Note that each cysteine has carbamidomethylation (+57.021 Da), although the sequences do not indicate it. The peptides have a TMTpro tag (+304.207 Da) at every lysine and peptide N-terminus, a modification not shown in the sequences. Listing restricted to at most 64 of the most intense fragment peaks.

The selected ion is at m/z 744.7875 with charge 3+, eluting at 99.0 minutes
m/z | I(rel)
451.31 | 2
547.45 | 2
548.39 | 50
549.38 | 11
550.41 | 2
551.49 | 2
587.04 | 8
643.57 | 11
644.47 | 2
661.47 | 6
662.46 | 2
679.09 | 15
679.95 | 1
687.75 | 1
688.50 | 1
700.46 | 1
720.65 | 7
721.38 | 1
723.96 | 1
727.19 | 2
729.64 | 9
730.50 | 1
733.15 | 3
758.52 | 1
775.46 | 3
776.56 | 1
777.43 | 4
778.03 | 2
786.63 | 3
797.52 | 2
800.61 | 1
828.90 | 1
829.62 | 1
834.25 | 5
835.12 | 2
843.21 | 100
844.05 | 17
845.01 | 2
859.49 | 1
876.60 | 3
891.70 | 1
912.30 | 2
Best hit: EVNLVELALATNIPK
Conf.: 90%
Alternative assignments: none
Modifications: only the fixed ones
Chemical formula: C89[13C]14H176N20[15N]4O29
Bonds covered: 7 of 14
From protein: TAF6-like RNA polymerase II p300/CBP-associated factor-associated factor 65 kDa subunit 6L (TAF6L, Q9Y6J9)
Residues: 106-120
Residues the ladder does not order: E1-A8
Interpreted peaks:
y1: 451.31
y2: 548.39
y3: 661.47
y4: 775.46
y5: 876.60
b8^2: 587.04
b9^2: 643.57
b10^2: 679.09
b11^2: 729.64
b12^2: 786.63
b13^2: 843.21
b11-18^2: 720.65
b12-18^2: 777.43
y2 isotope: 549.38
y3 isotope: 662.46
y4 isotope: 776.56

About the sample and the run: The sample was obtained from Homo sapiens. Sample conditions: material: retina (macular punch inferior to fovea); mixed in multiplex: post-mortem interval 12 h and 18 h, 7 donors; fraction: high pH fraction 32% acetonitrile. Proteolysis was carried out with trypsin. Spectra were acquired by CID fragmentation; the instrument was Orbitrap Eclipse. Fragment m/z values are accurate only to about 0.5.